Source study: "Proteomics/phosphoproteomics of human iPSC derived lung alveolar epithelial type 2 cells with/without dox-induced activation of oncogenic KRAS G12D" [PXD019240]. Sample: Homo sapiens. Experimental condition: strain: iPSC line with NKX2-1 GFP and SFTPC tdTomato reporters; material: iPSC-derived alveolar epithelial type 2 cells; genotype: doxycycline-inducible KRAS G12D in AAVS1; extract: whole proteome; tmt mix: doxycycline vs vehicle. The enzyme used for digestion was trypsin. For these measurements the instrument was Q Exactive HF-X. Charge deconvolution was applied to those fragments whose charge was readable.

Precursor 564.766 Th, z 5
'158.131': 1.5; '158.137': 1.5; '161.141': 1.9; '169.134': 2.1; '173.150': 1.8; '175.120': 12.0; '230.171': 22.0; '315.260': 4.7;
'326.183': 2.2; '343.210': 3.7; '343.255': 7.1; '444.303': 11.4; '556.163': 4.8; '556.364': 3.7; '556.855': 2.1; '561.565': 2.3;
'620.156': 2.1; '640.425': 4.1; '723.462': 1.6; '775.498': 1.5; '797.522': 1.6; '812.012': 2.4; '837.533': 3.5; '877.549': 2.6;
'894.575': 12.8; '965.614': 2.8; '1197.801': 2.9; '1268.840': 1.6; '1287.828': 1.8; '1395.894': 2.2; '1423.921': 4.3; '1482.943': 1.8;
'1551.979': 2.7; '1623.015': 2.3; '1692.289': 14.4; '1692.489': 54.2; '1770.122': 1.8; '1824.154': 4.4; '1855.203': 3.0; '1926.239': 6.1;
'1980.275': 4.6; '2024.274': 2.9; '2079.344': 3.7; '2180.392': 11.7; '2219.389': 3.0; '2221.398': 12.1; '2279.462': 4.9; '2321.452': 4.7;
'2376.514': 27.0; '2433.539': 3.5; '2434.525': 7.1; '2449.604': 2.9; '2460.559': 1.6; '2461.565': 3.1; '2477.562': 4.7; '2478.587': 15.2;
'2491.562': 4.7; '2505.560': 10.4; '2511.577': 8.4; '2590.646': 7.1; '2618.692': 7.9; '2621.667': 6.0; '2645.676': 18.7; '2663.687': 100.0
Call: [TMT6plex]-ITPVTVK[TMT6plex]AQTK[TMT6plex]APPK[TMT6plex]PAR
Chance of being right: 99%
Mods: a TMT 6/10/11-plex tag on the N-terminus, a TMT 6/10/11-plex tag on K7, a TMT 6/10/11-plex tag on K11 and a TMT 6/10/11-plex tag on K15
Formula: C118[13C]16H231N29[15N]4O31
Calculated mass: 2818.7932 Da
Share of listed intensity explained: 38%
Backbone bonds with an ion: 15 of 17
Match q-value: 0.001
Organism: Homo sapiens
Observed mass: 2818.794 Da
Stretches of unproven order: T10-K11, P14-K15
Peaks accounted for: y1 (175.120), y3 (343.210), y5 (797.522), y6 (894.575), y7 (965.614), y9 (1423.921), y10 (1551.979), y11 (1623.015), y11++ (812.012), y12 (1980.275), y13 (2079.344), y14 (2180.392), y15 (2279.462), y16 (2376.514), b1 (343.255), b2 (444.303), b4 (640.425), b7 (1197.801), b8 (1268.840), b11 (1855.203), b12 (1926.239), b16++ (1287.828), b17 (2645.676), y3-NH3 (326.183), y6-NH3 (877.549), b5-H2O (723.462), b15-NH3 (2460.559), a1 (315.260), whole tag (230.171), b15-NH3 iso1 (2461.565)